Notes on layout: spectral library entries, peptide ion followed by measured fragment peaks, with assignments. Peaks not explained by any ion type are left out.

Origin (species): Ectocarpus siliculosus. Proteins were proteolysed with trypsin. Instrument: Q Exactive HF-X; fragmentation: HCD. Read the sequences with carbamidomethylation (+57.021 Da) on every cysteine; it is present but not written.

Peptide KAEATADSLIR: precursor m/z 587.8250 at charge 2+
84.081 ... 999 (immonium K-NH3)
86.097 ... 409 (immonium L/I)
101.108 ... 127 (a1)
102.056 ... 103 (immonium E)
175.119 ... 620 (y1)
183.113 ... 128 (b2-NH3)
200.139 ... 213 (b2)
311.173 ... 130 (b3-H2O)
329.184 ... 114 (b3)
488.318 ... 263 (y4)
578.820 ... 116 (precursor-H2O++)
579.317 ... 312 (precursor-NH3++)
603.349 ... 123 (y5)
674.387 ... 144 (y6)
775.431 ... 342 (y7)
846.469 ... 364 (y8)
975.512 ... 526 (y9)
1046.550 ... 634 (y10)
Posterior probability: 99%

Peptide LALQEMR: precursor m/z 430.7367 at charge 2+
84.045 ... 34 (immonium E-H2O)
86.097 ... 999 (immonium L/I)
101.072 ... 21 (immonium Q)
102.056 ... 29 (immonium E)
104.053 ... 21 (immonium M)
157.134 ... 180 (a2)
175.119 ... 103 (y1)
185.129 ... 130 (b2)
306.159 ... 35 (y2)
435.202 ... 36 (y3)
563.261 ... 62 (y4)
676.346 ... 50 (y5)
747.381 ... 26 (y6)
Posterior probability: 99%

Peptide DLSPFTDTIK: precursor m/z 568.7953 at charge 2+
84.082 ... 546 (immonium K-NH3)
86.097 ... 999 (immonium L/I)
120.081 ... 442 (immonium F)
129.103 ... 382 (y1-H2O)
130.087 ... 123 (y1-NH3)
147.113 ... 235 (y1)
201.124 ... 958 (a2)
229.119 ... 361 (b2)
280.166 ... 146 (int(LSP-H2O))
298.176 ... 337 (int(LSP))
577.318 ... 95 (y5)
724.390 ... 101 (y6)
821.442 ... 232 (y7)
908.478 ... 107 (y8)
Posterior probability: 99%

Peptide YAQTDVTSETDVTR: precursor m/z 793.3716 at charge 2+
136.076 ... 372 (immonium Y)
175.119 ... 133 (y1)
200.103 ... 109 (int(AQ))
207.113 ... 312 (a2)
212.103 ... 82 (int(QT-H2O))
230.114 ... 132 (int(QT))
235.108 ... 267 (b2)
276.166 ... 100 (y2)
301.152 ... 34 (int(AQT))
316.150 ... 52 (int(TDV))
327.130 ... 66 (int(QTD-H2O))
345.141 ... 103 (int(QTD))
363.166 ... 255 (b3)
375.235 ... 185 (y3)
446.206 ... 44 (b4-H2O)
464.214 ... 61 (b4)
490.263 ... 71 (y4)
561.232 ... 57 (b5-H2O)
579.240 ... 96 (b5)
591.311 ... 187 (y5)
660.299 ... 35 (b6-H2O)
667.316 ... 300 (y12-H2O++)
720.353 ... 148 (y6)
761.351 ... 42 (b7-H2O)
784.365 ... 67 (precursor-H2O++)
784.853 ... 61 (precursor-NH3++)
807.384 ... 483 (y7)
890.419 ... 38 (y8-H2O)
908.432 ... 999 (y8)
1007.499 ... 419 (y9)
1122.526 ... 495 (y10)
1205.568 ... 49 (y11-H2O)
1223.575 ... 650 (y11)
1334.605 ... 92 (y12-NH3)
1351.642 ... 83 (y12)
Posterior probability: 99%